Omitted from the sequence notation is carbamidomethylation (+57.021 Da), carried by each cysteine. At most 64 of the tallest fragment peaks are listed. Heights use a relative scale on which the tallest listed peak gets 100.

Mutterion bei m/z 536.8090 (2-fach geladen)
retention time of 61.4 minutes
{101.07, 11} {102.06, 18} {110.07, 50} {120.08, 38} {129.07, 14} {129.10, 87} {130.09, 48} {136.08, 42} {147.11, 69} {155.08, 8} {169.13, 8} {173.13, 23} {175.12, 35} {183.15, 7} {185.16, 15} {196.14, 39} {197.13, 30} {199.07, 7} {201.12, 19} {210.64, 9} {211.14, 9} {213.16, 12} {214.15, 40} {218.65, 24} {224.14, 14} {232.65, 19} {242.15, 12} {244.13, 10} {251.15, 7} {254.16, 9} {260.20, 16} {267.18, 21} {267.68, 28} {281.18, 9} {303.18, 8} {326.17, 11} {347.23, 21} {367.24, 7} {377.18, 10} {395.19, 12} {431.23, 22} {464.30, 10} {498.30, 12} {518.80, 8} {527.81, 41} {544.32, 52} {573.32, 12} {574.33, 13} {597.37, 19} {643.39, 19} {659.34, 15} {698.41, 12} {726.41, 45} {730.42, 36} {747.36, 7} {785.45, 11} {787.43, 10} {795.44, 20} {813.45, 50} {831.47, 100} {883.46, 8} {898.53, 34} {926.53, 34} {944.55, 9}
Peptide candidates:
1. QITSVLQQR (very strong, 99%)
Modified residues: none
Elemental formula: C45H81N15O15
Theoretical neutral mass: 1071.6037 Da
Cleavages seen: 8 of 8
Source protein: Nostrin (Nostrin, Q6WKZ7)
Position in protein: 30-38
Protein's organism: Mus musculus
Precursor neutral mass: 1071.603 Da
Fragment matches: 101.07 is a1 | 175.12 is y1 | 214.15 is a2 | 224.14 is b2-H2O | 242.15 is b2 | 303.18 is y2 | 326.17 is b3-NH3 | 431.23 is y3 | 527.81 is precursor-H2O++ | 544.32 is y4 | 643.39 is y5 | 730.42 is y6 | 831.47 is y7 | 944.55 is y8
Further peaks fit a co-eluting peptide: LPRPPPPEM(+15.99)PESLK, 3+, precursor 535.29. Ions: 147.11 is y1 | 260.20 is y2 | 347.23 is y3 | 367.24 is b3 | 464.30 is b4 | 573.32 is y5

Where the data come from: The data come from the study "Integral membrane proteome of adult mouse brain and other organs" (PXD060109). Sample from Mus musculus. Recorded for this sample: genotype: wild type; material: lung; extract: integral membrane fraction (carbonate-extracted); time: adult. Proteolysis was carried out with trypsin.